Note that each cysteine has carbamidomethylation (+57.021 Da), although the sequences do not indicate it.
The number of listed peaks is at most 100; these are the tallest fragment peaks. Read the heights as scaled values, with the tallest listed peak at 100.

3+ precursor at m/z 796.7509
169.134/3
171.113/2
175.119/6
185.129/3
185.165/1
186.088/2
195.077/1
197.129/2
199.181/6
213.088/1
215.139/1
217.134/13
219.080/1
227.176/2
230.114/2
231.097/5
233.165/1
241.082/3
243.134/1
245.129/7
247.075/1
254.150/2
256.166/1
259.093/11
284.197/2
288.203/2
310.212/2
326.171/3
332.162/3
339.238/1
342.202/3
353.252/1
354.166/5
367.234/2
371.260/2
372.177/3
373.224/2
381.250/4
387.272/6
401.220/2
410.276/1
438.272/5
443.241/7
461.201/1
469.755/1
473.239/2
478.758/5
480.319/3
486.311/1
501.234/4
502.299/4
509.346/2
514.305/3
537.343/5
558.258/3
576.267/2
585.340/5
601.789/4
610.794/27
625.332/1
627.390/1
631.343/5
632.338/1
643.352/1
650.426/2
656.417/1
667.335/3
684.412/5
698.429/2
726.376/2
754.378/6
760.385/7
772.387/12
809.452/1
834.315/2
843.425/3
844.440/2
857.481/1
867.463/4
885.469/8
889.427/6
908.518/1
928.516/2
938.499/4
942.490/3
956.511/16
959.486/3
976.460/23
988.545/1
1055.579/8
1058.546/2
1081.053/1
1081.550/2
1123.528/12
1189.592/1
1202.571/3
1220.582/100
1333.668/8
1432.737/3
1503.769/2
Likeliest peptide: EEIFGPVLAVIPFSEEEDVIR, very strong
Modified residues: none; Calculated mass: 2387.2260 Da; Mass error: +2.0 ppm; Bond coverage: 17 of 20; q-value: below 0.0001; Protein match: Aldehyde dehydrogenase family protein (GPY51_05675, A0A6L9JKY3); Taxon: Photorhabdus laumondii; Neutral mass: 2387.231 Da; Residues the ladder does not order: F4-G5, P6-V7
Ions assigned:
169.134 → int PV-CO
171.113 → int AV
175.119 → y1
185.129 → int LA
197.129 → int PV
215.139 → int EI-CO
217.134 → int PF-CO
231.097 → a2
241.082 → b2-H2O
243.134 → int EI
245.129 → int PF
254.150 → int GPV
259.093 → b2
284.197 → int VLA
288.203 → y2
310.212 → int PVL
332.162 → int PFS
354.166 → b3-H2O
367.234 → int GPVL
372.177 → b3
381.250 → int PVLA
387.272 → y3
401.220 → int FGPV
461.201 → int PFSE
480.319 → int PVLAV
501.234 → b4-H2O
502.299 → y4
558.258 → b5-H2O
576.267 → b5
601.789 → y10-H2O^2
610.794 → y10^2
631.343 → y5
632.338 → y5 13C
667.335 → y11^2
754.378 → b7-H2O
760.385 → y6
772.387 → b7
857.481 → a8
867.463 → b8-H2O
885.469 → b8
889.427 → y7
928.516 → a9
938.499 → b9-H2O
956.511 → b9
976.460 → y8
1055.579 → b10
1123.528 → y9
1202.571 → y10-H2O
1220.582 → y10
1333.668 → y11
1432.737 → y12
1503.769 → y13

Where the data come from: This one is from Photorhabdus laumondii. The proteins were cleaved with trypsin. These spectra were measured on Q Exactive.